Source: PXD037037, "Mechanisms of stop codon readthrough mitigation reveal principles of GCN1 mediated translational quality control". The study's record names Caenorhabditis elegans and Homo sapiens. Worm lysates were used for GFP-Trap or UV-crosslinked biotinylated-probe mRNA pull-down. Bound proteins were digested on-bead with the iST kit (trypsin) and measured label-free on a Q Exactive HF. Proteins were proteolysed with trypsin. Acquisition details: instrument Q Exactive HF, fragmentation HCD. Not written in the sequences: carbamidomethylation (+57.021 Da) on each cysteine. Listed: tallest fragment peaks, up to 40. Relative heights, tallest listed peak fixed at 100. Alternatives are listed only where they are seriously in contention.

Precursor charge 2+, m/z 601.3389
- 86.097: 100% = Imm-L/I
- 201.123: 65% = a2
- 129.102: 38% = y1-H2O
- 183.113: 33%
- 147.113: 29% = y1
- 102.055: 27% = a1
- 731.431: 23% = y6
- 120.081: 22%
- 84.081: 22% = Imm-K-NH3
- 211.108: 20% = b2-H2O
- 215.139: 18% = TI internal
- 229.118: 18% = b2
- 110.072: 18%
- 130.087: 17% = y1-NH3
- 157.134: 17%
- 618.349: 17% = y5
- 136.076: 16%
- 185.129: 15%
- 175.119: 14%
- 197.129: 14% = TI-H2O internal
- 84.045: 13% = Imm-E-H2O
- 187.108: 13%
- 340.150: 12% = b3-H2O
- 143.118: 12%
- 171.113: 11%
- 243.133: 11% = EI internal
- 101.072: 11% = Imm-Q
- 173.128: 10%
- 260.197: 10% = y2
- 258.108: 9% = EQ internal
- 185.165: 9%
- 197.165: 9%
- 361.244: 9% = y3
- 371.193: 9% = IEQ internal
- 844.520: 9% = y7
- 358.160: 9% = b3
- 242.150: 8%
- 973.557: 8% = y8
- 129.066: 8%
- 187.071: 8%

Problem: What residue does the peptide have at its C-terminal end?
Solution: That is lysine (K).

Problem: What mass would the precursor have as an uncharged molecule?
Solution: Take the m/z, subtract 1.00728, multiply what remains by 2, and you get 1200.663 Da.

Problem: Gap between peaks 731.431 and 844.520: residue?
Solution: The spacing of 113.089 matches leucine or isoleucine (L/I), whose residue mass is 113.084.

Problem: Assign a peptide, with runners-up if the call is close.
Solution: EVEIIEQTIK
Assignment confidence: firm

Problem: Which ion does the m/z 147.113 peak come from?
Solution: m/z 147.113 represents y1, namely the last residue (K), charge 1+.